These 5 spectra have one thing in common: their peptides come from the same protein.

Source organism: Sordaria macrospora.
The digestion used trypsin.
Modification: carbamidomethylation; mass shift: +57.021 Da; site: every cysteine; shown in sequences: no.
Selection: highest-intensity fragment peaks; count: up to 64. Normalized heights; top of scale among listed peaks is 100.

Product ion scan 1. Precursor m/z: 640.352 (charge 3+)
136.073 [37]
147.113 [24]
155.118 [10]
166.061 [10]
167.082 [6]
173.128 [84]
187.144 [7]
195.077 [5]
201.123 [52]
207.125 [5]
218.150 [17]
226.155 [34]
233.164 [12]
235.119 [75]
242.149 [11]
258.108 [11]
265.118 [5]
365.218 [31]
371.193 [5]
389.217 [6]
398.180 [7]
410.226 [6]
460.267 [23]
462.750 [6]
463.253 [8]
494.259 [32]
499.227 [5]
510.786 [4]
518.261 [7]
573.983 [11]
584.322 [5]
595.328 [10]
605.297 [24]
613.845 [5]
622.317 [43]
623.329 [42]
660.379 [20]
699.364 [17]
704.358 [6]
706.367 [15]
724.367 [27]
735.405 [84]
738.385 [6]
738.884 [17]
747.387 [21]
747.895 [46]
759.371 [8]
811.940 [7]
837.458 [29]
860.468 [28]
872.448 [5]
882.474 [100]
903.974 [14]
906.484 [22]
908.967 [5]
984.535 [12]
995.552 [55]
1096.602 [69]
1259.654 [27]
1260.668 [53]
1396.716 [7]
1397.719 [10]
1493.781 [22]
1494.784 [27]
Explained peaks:
- 147.11: y(1) +K
- 218.15: y(2) +A
- 365.22: y(3) +F
- 494.26: y(4) +E
- 622.32: y(5) +Q
- 735.41: y(6) +L
- 882.47: y(7) +F
- 995.55: y(8) +L
- 1096.60: y(9) +T
- 1259.65: y(10) +Y
- 1396.72: y(11) +H
- 1493.78: y(12) +P
- 747.39: y(12)^2
- 201.12: b(2) +LS
- 660.38: b(6)
- 462.75: b(8)^2 +YT
- 605.30: y(5)-NH3
- 738.39: y(12)-H2O^2
- 738.88: y(12)-NH3^2
- 906.48: b(8)-H2O
- 510.79: b(9)-NH3^2
- 584.32: b(10)-NH3^2
- 173.13: a(2)
- 207.13: internal PH-CO
- 226.16: internal PK
- 235.12: internal PH
- 242.15: internal LQ
- 258.11: internal QE
- 265.12: internal YT
- 371.19: internal LQE
- 389.22: internal FLQ
- 398.18: internal PHY
- 460.27: internal PKPH
- 499.23: internal PHYT
- 518.26: internal FLQE
- 623.33: internal PKPHY
- 136.07: Y immonium
- 1397.72: y(11)+i
- 1494.78: y(12)+i
Sequence: LSPKPHYTLFLQEFAK
Probability correct: 99%

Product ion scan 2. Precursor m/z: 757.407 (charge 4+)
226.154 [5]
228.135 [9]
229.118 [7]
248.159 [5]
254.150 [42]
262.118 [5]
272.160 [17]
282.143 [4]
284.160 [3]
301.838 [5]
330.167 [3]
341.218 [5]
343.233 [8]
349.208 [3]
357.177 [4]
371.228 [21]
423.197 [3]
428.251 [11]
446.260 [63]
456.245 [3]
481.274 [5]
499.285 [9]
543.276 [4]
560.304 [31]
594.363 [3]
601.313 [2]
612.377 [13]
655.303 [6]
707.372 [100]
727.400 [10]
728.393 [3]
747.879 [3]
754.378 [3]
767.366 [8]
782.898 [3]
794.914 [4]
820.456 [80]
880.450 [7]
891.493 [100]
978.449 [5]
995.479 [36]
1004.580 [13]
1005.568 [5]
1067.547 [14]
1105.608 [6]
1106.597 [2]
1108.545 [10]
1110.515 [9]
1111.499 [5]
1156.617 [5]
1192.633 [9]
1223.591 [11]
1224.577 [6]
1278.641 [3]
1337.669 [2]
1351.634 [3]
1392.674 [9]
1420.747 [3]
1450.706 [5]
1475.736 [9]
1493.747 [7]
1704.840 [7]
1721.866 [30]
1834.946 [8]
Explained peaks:
- 248.16: y(2) +TK
- 349.21: y(3) +T
- 446.26: y(4) +P
- 560.30: y(5) +N
- 707.37: y(6) +F
- 820.46: y(7) +L
- 891.49: y(8) +A
- 1004.58: y(9) +L
- 1105.61: y(10) +T
- 1420.75: y(13) +DIS
- 272.16: b(3) +GTI
- 371.23: b(4) +V
- 499.29: b(5) +Q
- 612.38: b(6) +I
- 727.40: b(7) +D
- 1493.75: b(14)
- 1721.87: b(16) +ID
- 1834.95: b(17) +I
- 428.25: y(4)-H2O
- 543.28: y(5)-NH3
- 254.15: b(3)-H2O
- 481.27: b(5)-H2O
- 594.36: b(6)-H2O
- 1475.74: b(14)-H2O
- 794.91: b(15)-H2O^2
- 1704.84: b(16)-NH3
- 343.23: a(4)
- 226.15: internal PK
- 228.14: internal VQ
- 229.12: internal ID
- 262.12: internal FN
- 330.17: internal TID
- 341.22: internal IVQ
- 357.18: internal QID
- 456.25: internal VQID
- 655.30: internal PNNTID
Sequence: GTIVQIDPKDPNNTIDISTLALFNPTTK
Probability correct: 99%

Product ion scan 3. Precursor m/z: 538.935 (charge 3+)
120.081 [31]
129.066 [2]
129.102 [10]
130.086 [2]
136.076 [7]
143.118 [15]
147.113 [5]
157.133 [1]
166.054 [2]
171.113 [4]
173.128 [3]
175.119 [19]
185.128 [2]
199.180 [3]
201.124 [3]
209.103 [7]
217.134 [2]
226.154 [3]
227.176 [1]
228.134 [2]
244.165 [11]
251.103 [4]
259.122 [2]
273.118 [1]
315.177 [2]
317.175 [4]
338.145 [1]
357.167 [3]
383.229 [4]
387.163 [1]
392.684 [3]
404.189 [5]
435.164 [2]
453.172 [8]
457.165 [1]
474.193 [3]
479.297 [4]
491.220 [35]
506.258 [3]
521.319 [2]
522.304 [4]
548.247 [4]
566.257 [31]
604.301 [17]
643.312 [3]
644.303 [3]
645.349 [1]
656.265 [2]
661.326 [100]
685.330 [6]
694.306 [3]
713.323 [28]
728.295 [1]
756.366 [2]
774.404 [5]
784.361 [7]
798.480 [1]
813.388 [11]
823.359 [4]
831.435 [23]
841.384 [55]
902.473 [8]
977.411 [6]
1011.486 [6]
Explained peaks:
- 175.12: y(1) +R
- 404.19: y(3) +ND
- 491.22: y(4) +S
- 604.30: y(5) +I
- 661.33: y(6) +G
- 774.40: y(7) +I
- 831.44: y(8) +G
- 902.47: y(9) +A
- 209.10: b(2) +HA
- 338.15: b(3) +E
- 453.17: b(4) +D
- 566.26: b(5) +L
- 713.32: b(6) +F
- 357.17: b(6)^2
- 784.36: b(7) +A
- 392.68: b(7)^2
- 841.38: b(8) +G
- 1011.49: b(10) +IG
- 273.12: y(2)-NH3
- 387.16: y(3)-NH3
- 474.19: y(4)-NH3
- 643.31: y(6)-H2O
- 644.30: y(6)-NH3
- 435.16: b(4)-H2O
- 548.25: b(5)-H2O
- 685.33: a(6)
- 756.37: a(7)
- 813.39: a(8)
- 129.07: internal AG
- 143.12: internal GI-CO
- 171.11: internal GI
- 173.13: internal IS-CO
- 201.12: internal IS
- 228.13: internal GIG
- 120.08: F immonium
Sequence: HAEDLFAGIGISNDR
Probability correct: 99%

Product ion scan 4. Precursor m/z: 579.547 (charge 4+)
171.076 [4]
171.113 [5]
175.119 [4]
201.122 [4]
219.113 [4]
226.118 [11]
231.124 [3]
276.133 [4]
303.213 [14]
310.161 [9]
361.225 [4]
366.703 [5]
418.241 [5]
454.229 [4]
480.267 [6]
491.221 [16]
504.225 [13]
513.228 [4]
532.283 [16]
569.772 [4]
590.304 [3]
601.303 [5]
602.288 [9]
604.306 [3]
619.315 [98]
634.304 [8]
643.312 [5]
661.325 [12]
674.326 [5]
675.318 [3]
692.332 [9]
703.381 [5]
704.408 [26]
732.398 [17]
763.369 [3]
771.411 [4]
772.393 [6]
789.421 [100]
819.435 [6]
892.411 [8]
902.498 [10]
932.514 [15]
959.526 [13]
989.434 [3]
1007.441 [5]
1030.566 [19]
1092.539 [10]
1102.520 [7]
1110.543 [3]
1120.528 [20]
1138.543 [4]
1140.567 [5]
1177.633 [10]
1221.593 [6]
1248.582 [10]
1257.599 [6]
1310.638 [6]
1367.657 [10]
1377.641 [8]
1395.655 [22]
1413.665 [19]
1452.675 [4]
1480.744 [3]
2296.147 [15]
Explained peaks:
- 303.21: y(2) +RK
- 418.24: y(3) +D
- 532.28: y(4) +N
- 619.32: y(5) +S
- 310.16: y(5)^2
- 732.40: y(6) +I
- 366.70: y(6)^2
- 789.42: y(7) +G
- 902.50: y(8) +I
- 959.53: y(9) +G
- 480.27: y(9)^2
- 1030.57: y(10) +A
- 1177.63: y(11) +F
- 703.38: y(13)^2 +DL
- 513.23: b(9)^2
- 1138.54: b(10) +L
- 569.77: b(10)^2
- 643.31: b(11)^2 +F
- 1413.67: b(13) +AG
- 601.30: y(5)-H2O
- 602.29: y(5)-NH3
- 771.41: y(7)-H2O
- 772.39: y(7)-NH3
- 692.33: b(6)-H2O
- 763.37: b(7)-H2O
- 892.41: b(8)-H2O
- 1007.44: b(9)-H2O
- 504.23: b(9)-H2O^2
- 1120.53: b(10)-H2O
- 634.30: b(11)-H2O^2
- 1395.66: b(13)-H2O
- 1110.54: a(10)
- 171.11: internal GI
- 201.12: internal IS
- 219.11: internal FA
- 276.13: internal FAG
Sequence: ESDLKHAEDLFAGIGISNDRK
Probability correct: 99%

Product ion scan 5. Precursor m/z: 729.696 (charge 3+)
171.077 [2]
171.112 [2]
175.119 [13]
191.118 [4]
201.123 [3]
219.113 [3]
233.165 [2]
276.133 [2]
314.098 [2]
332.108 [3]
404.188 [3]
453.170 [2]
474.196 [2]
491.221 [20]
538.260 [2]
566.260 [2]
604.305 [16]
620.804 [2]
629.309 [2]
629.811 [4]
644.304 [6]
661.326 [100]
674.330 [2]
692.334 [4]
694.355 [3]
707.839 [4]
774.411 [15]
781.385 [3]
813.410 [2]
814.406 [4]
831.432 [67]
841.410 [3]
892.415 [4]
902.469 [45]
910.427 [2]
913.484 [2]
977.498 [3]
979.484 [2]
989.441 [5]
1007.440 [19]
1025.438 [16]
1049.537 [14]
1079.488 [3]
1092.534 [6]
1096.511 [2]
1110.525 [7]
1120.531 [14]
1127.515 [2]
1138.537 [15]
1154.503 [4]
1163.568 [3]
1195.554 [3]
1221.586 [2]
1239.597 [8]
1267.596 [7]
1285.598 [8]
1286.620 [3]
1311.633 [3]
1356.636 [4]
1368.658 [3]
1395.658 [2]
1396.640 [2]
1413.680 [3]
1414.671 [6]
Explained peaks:
- 175.12: y(1) +R
- 404.19: y(3) +ND
- 491.22: y(4) +S
- 604.31: y(5) +I
- 661.33: y(6) +G
- 774.41: y(7) +I
- 831.43: y(8) +G
- 902.47: y(9) +A
- 1049.54: y(10) +F
- 332.11: b(3) +ESD
- 781.39: b(7)
- 910.43: b(8) +E
- 1138.54: b(10) +DL
- 1285.60: b(11) +F
- 1356.64: b(12) +A
- 474.20: y(4)-NH3
- 644.30: y(6)-NH3
- 814.41: y(8)-NH3
- 314.10: b(3)-H2O
- 692.33: b(6)-H2O
- 892.42: b(8)-H2O
- 1007.44: b(9)-H2O
- 1120.53: b(10)-H2O
- 1267.60: b(11)-H2O
- 1395.66: b(13)-H2O
- 1396.64: b(13)-NH3
- 171.11: internal GI
- 191.12: internal FA-CO
- 201.12: internal IS
- 219.11: internal FA
- 276.13: internal FAG
- 453.17: internal HAED
Sequence: ESDLKHAEDLFAGIGISNDR
Probability correct: 99%

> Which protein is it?
Eukaryotic translation initiation factor 3 subunit J (HCR1, A0A8S8ZQS6).

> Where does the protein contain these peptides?
ESDLKHAEDLFAGIGISNDR (115-134), ESDLKHAEDLFAGIGISNDRK (115-135), HAEDLFAGIGISNDR (120-134), GTIVQIDPKDPNNTIDISTLALFNPTTK (140-167), LSPKPHYTLFLQEFAK (184-199).

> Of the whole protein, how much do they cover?
They cover 65 of 270 residues (24%).